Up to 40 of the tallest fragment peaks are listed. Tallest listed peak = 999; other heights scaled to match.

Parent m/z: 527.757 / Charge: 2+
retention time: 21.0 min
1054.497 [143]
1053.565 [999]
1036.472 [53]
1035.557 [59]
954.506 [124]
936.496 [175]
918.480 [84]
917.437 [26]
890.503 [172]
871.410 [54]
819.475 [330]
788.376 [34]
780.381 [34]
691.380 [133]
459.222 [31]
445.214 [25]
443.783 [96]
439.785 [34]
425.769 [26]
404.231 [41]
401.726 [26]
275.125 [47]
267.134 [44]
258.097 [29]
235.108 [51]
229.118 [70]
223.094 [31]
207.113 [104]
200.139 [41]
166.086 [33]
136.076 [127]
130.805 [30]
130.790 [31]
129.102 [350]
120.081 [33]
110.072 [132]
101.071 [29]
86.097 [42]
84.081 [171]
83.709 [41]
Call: HHEKGAQTF
Est. probability: 0.90
Formula: C46H67N15O14
Theoretical neutral mass: 1053.4992 Da
Backbone bonds with an ion: 4 of 8
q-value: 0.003
From protein: Huntingtin-interacting protein 1 (HIP1, O00291)
Location: 68-76
Taxon: Homo sapiens
Measured neutral mass: 1053.499 Da
What each peak is: 166.086 is y(1), 267.134 is y(2), 780.381 is y(7), 917.437 is y(8), 459.222 is y(8)++, 275.125 is b(2), 788.376 is b(7), 445.214 is b(8)++, 871.410 is b(8)-H2O, 1054.497 is parent, 84.081 is imm. K-NH3, 101.071 is imm. Q, 110.072 is imm. H, 120.081 is imm. F
Another precursor seems to contribute: YAKGKMKEV, 2+, precursor 527.29. Ions: 235.108 is b(2), 691.380 is y(6), 819.475 is y(7), 890.503 is y(8), 936.496 is b(8)

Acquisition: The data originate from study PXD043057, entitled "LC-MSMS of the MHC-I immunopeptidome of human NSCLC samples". Source organism: Homo sapiens. There was no protease digestion in this experiment. Which instrument? orbitrap.